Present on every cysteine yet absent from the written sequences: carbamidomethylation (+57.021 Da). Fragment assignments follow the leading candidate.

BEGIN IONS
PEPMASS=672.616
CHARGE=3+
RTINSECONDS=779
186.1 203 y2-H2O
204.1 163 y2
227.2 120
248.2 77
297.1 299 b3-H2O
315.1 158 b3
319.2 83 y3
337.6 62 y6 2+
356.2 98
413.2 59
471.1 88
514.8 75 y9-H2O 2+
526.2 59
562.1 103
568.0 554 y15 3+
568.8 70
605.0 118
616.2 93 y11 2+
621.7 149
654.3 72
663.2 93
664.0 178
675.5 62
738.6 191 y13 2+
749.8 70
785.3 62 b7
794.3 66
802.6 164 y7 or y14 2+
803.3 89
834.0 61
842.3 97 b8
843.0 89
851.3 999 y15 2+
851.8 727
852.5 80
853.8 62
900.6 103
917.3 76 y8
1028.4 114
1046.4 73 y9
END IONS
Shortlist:
- EGQPEEDGKEDQPEEDGK (99%)
Modifications: none
Chemical formula: C80H122N22O39
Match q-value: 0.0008
Protein: High mobility group nucleosome-binding domain-containing protein 5 (Hmgn5, Q9JL35)
Observed mass: 2014.826 Da
Stretches of unproven order: E1-Q3, P4-E5, E6-D7, D11-Q12, P13-E15, G17-K18

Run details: Origin (species): Mus musculus. The sample: material: oncogene-expressing (E1A, HRas G12V) mouse embryonic fibroblasts; genotype: Rnf144b knockdown (shRNA); medium: DMEM with 10% FBS. Proteins were proteolysed with trypsin. MS instrument: Orbitrap Eclipse | fragmentation: HCD. Fragment masses are of low resolution, good to about 0.5 m/z.